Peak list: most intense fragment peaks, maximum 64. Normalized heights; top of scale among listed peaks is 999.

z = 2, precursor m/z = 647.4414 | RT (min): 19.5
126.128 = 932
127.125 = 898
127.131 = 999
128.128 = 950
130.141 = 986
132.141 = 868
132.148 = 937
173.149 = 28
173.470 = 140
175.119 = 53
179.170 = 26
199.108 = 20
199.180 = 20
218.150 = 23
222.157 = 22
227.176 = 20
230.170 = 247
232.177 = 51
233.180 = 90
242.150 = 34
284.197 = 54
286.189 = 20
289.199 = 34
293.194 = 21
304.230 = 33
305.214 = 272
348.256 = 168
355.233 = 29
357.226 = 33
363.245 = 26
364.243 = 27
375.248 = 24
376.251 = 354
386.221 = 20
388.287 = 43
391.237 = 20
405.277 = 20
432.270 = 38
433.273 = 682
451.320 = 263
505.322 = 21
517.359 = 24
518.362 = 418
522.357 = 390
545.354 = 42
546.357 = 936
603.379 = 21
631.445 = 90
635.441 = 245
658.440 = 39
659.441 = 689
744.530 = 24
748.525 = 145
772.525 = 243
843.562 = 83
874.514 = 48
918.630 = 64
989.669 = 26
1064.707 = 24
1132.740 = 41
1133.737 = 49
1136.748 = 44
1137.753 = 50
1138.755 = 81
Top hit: (+304.21)-AGIIIAK(+304.21) (confidence 99%)
PTMs: an iTRAQ 8-plex tag on the N-terminus and an iTRAQ 8-plex tag on K7
Theoretical neutral mass: 1292.8641 Da
Explained intensity: 38%
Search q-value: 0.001
Organism: Saccharomyces cerevisiae
Fragment annotation: {"451.320": "y1", "522.357": "y2", "635.441": "y3", "748.525": "y4", "918.630": "y6", "376.251": "b1", "433.273": "b2", "546.357": "b3", "659.441": "b4", "772.525": "b5", "843.562": "b6", "348.256": "a1", "405.277": "a2", "518.362": "a3", "631.445": "a4", "744.530": "a5", "284.197": "GII internal", "305.214": "whole tag"}

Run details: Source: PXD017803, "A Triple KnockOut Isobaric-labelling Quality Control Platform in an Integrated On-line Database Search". The sample under study is from Saccharomyces cerevisiae. Digestion enzyme: trypsin. The method of fragmentation was HCD.